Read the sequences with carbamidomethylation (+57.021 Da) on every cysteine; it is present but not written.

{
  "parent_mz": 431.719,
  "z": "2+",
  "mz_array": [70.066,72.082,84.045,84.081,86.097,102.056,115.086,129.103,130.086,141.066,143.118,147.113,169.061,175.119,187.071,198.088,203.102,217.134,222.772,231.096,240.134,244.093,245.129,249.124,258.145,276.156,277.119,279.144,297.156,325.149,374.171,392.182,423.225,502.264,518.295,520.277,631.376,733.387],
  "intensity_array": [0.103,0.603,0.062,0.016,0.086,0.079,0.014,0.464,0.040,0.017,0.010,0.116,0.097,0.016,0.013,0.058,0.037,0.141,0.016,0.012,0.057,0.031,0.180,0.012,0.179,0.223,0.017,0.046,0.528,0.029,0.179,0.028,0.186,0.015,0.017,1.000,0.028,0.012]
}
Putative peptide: EGGVPFEK (prob. 99%)
Mods: none
Calculated monoisotopic mass: 861.4232 Da
Cleavages seen: 7 of 7
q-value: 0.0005
Protein: lysine--tRNA ligase (SMACR_01083, A0A8S8ZWU0)
Protein's organism: Sordaria macrospora
Neutral mass: 861.423 Da
Stretches of unproven order: none
Labelled peaks: 147.113 is y1 | 276.156 is y2 | 423.225 is y3 | 520.277 is y4 | 733.387 is y7 | 187.071 is b2 | 244.093 is b3 | 129.103 is y1-H2O | 130.086 is y1-NH3 | 258.145 is y2-H2O | 502.264 is y4-H2O | 169.061 is b2-H2O | 325.149 is b4-H2O | 102.056 is a1 | 217.134 is int. PF-CO | 245.129 is int. PF | 249.124 is int. FE-CO | 277.119 is int. FE | 374.171 is int. PFE | 70.066 is imm P | 72.082 is imm V | 84.045 is imm E-H2O | 84.081 is imm K-NH3

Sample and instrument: Sample species: Sordaria macrospora. Sample conditions: material: mycelium; medium: Sordaria Westergaard's medium with 50 nM biotin and 40 mg/L arginine; time: 4 days growth; treatment: biotin boost 10 µM, 30 min; extract: biotin affinity purification (Strep-Tactin). Proteolysis was carried out with trypsin. Data acquired on Q Exactive HF. Processing: isotope clusters collapsed and converted to charge 1; other peaks left as measured.